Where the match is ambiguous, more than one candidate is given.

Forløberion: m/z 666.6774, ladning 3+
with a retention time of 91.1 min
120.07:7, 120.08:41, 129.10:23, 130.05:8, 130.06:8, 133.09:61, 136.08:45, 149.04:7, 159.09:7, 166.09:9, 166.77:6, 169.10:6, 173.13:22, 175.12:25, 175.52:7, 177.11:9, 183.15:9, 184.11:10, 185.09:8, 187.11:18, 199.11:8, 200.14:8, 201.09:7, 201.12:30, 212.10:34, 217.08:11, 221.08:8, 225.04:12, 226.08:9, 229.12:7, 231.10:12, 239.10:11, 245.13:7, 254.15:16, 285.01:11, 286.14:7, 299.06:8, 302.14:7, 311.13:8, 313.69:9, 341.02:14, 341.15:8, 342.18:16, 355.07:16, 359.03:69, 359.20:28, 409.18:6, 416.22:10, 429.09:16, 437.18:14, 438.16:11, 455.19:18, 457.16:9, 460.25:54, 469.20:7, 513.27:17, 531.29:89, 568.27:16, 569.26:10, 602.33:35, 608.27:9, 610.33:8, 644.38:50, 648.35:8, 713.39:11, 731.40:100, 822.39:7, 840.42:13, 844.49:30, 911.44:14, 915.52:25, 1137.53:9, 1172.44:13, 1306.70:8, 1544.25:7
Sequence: (fo)-TNPNLGLDTEALSLATPSR (85%)
PTMs: formylation on the N-terminus
Elemental formula: C84H140N24O32
Error: +1.9 ppm
Cleavages seen: 12 of 18
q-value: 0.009
Precursor neutral mass: 1997.010 Da
Order taken from the database: N2-P3, G6-E10, P17-S18
What each peak is: y1+ = 175.12; y3+ = 359.20; y4+ = 460.25; y5+ = 531.29; y6+ = 644.38; y7+ = 731.40; y8+ = 844.49; y9+ = 915.52; b1+ = 130.05; b3+ = 341.15; b4+ = 455.19; b5+ = 568.27; y2-NH3+ = 245.13; y3-NH3+ = 342.18; y5-H2O+ = 513.27; y6-H2O++ = 313.69; y7-H2O+ = 713.39; b2-H2O+ = 226.08; b4-H2O+ = 437.18; b4-NH3+ = 438.16; b6-NH3+ = 608.27; internal LS-CO = 173.13; internal NP-CO = 184.11; internal PS = 185.09; internal TP = 199.11; internal EA = 201.09; internal LS = 201.12; internal NP = 212.10; internal DT = 217.08; internal LD = 229.12; internal TE = 231.10; internal GLD = 286.14

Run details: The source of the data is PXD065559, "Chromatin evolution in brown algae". The sample: organism: Undaria pinnatifida; medium: Provasoli enriched seawater; extract: acid-extracted histones, in-gel trypsin digest; method: Orbitrap Astral, data-dependent acquisition. The proteins underwent trypsin digestion. The technique used to fragment the peptides was HCD.